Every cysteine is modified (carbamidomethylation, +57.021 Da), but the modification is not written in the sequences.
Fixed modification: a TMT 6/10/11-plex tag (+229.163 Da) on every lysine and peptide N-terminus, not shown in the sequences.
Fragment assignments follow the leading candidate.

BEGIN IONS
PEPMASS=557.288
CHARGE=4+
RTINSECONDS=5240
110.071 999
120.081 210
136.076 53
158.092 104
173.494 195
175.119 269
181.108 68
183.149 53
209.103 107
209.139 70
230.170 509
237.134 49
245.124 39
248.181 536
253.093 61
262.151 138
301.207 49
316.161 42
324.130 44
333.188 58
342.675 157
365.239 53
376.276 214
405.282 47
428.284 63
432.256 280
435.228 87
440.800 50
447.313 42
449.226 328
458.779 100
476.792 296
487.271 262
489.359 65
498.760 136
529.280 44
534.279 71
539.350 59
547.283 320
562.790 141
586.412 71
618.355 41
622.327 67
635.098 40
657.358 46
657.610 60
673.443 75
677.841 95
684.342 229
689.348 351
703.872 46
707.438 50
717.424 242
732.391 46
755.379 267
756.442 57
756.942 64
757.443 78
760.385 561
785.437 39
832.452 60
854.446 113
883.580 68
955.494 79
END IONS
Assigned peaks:
175.119  y1
333.188  y3
432.256  y4
547.283  y5
684.342  y6
342.675  y6(2+)
755.379  y7
854.446  y8
955.494  y9
301.207  b1
487.271  b3
689.348  b5
760.385  b6
449.226  b7(2+)
498.760  b8(2+)
534.279  b9(2+)
562.790  b10(2+)
158.092  y1-NH3
316.161  y3-NH3
677.841  b12-H2O(2+)
732.391  a6
181.108  int(AH-CO)
209.103  int(AH)
209.139  int(HV-CO)
237.134  int(HV)
253.093  int(HD)
324.130  int(AHD)
110.071  H immonium
120.081  F immonium
230.170  intact tag
Suggested sequence: AADAMAHVAGFTVAHDVSAR
Est. probability: 0.99
Modifications: only the fixed ones | Elemental formula: C93[13C]4H153N28[15N]O29S | Calculated monoisotopic mass: 2225.1214 Da | Share of listed intensity explained: 65% | Backbone bonds with an ion: 16 of 19 | Stretches of unproven order: A2-D3, A4-M5, S18-A19

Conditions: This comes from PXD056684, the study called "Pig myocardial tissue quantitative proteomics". In terms of species, the sample is from Sus scrofa domesticus. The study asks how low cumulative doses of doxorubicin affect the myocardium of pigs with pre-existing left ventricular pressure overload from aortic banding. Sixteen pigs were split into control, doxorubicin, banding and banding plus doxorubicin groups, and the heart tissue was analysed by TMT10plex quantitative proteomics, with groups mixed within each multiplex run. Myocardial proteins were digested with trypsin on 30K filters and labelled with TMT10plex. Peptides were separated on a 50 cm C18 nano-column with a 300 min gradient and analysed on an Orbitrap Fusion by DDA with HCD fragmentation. Recorded for this sample: strain: Large White; material: myocardial tissue. Proteins were cut into peptides with trypsin. The fragmentation method was HCD, and the measurements were made on Orbitrap Fusion.